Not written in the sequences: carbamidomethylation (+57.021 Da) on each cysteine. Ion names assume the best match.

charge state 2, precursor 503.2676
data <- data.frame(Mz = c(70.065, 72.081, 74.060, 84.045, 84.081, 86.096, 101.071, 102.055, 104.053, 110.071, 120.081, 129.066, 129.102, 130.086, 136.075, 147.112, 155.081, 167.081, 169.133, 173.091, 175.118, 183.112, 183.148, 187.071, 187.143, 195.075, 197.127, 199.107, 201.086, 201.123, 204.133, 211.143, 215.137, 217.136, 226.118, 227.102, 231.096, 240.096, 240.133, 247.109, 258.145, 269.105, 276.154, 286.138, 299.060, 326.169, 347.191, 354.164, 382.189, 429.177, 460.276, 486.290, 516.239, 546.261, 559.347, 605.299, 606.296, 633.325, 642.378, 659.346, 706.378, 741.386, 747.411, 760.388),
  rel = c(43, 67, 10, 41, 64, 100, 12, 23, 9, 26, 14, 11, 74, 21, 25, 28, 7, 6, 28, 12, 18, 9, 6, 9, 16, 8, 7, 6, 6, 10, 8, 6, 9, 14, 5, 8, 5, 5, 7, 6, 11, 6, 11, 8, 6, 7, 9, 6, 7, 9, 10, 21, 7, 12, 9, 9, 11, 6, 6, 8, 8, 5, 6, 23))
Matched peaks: y1 = 147.112 | y2 = 276.154 | y3 = 347.191 | y4 = 460.276 | y5 = 559.347 | y6 = 706.378 | b2 = 201.086 | b5 = 546.261 | b6 = 659.346 | y1-18 = 129.102 | y1-17 = 130.086 | y2-18 = 258.145 | y6-64 = 642.378 | b4-18 = 429.177 | a1 = 102.055 | a2 = 173.091 | Imm-V = 72.081 | Imm-E-18 = 84.045 | Imm-K-17 = 84.081 | Imm-L/I = 86.096 | Imm-M = 104.053
Match: EAVM(+15.99)VLAEK
Probability correct: 99%
Next best: -
Chemical formula: C43H76N10O15S
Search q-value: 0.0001
Protein: SLC35C1 (MEDL_7325, A0A8S3Q6Q8)
Taxon: Mytilus edulis

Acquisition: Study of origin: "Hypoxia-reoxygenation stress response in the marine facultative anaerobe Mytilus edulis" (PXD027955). The analysed material came from Mytilus edulis. Protease used: trypsin. Data acquired on Q Exactive.